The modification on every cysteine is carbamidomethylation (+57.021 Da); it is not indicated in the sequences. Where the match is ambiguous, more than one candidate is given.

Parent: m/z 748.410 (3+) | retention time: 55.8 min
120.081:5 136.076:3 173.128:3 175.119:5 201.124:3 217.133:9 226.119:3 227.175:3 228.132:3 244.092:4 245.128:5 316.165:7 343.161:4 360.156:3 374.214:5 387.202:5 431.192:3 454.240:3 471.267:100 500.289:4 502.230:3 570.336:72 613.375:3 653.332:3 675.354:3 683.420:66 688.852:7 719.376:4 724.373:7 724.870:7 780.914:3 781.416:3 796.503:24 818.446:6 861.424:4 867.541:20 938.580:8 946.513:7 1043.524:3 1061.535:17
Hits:
1. SLAARGYVQDPFAALLVPGAAR, 0.90
Modified residues: none
Matched intensity: 98%
Backbone bonds with an ion: 13 of 21
Protein: tRNA wybutosine-synthesizing protein 4 (LCMT2, O60294)
Species: Homo sapiens
Marked peaks: y5 (471.27) | y6 (570.34) | y7 (683.42) | y8 (796.50) | y9 (867.54) | b10 (1061.54) | PF-CO internal (217.13) | y10 (938.58) | b14 2+ isotope (724.87) | b9 (946.51) | PFA internal (316.17) | b14 2+ (724.37) | b13 2+ (688.85) | b8 (818.45) | PF internal (245.13) | y1 (175.12) | imm(F) (120.08) | y4 (374.21) | PFAA internal (387.20) | PFAAL internal (500.29) | b7 (719.38) | VQD internal (343.16) | QD internal (244.09) | b2 (201.12) | a2 (173.13) | imm(Y) (136.08) | b15 2+ isotope (781.42) | y5-NH3 (454.24) | DPF internal (360.16) | VQ internal (228.13) | b10-H2O (1043.52) | PGA internal (226.12) | b15 2+ (780.91) | DPFA internal (431.19) | LL internal (227.18) | b12 2+ (653.33) | PFAALL internal (613.38)

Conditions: This sample is of Homo sapiens origin. The protein sample was treated with trypsin for digestion. Peptide fragmentation: HCD.